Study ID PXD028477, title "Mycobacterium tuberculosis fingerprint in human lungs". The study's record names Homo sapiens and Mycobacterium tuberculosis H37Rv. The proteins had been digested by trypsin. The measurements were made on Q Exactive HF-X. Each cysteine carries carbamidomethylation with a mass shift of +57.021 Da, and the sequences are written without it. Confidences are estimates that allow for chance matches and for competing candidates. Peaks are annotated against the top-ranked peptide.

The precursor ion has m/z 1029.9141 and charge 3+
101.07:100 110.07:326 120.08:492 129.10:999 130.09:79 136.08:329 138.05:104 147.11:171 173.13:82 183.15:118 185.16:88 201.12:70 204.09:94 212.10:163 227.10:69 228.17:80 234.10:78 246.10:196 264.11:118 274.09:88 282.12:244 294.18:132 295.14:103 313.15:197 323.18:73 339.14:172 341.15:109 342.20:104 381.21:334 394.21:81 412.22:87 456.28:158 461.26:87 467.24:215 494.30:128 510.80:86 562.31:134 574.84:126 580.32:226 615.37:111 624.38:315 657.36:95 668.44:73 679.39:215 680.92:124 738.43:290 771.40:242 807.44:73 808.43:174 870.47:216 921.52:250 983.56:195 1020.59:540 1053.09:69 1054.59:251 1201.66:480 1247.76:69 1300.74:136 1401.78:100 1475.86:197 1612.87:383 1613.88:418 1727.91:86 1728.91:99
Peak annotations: y1 +K 147.11, y2 +F 294.18, y3 +S 381.21, y4 +I 494.30, y5 +Y 657.36, y6 +N 771.40, y7 +V 870.47, y8 +L 983.56, y9 +A 1054.59, y10 +F 1201.66, y11 +V 1300.74, y12 +T 1401.78, y14 +PN 1612.87, y15 +D 1727.91, b3 +GSH 282.12, b4 +G 339.14, b5 +K 467.24, b6 +I 580.32, b7 +V 679.39, b8 +E 808.43, b9 +L 921.52, b9²⁺ 461.26, b10 +V 1020.59, b10²⁺ 510.80, b11²⁺ +K 574.84, b12 +V 1247.76, b12²⁺ 624.38, b13²⁺ +L 680.92, b14 +D 1475.86, b14²⁺ 738.43, b20²⁺ 1053.09, y1-H2O 129.10, y1-NH3 130.09, b3-H2O 264.11, b6-H2O 562.31, b12-H2O²⁺ 615.37, internal TV-CO 173.13, internal TV 201.12, internal PN 212.10, internal VK 228.17, internal PNT-H2O 295.14, internal PNT 313.15, internal HGK 323.18, internal IVE 342.20, internal PNTV 412.22, internal KVLD 456.28, H immonium 110.07, F immonium 120.08, Y immonium 136.08, y14 isotope 1613.88, y15 isotope 1728.91
Hits: {"GSHGKIVELVKVLDPNTVFALVNYISFK": "99%"}
Modified residues: none; Elemental formula: C145H231N35O39; Theoretical neutral mass: 3086.7168 Da; Mass error: +1.2 ppm; Bonds covered: 24 of 27; Protein's organism: Bos taurus; Observed mass: 3086.720 Da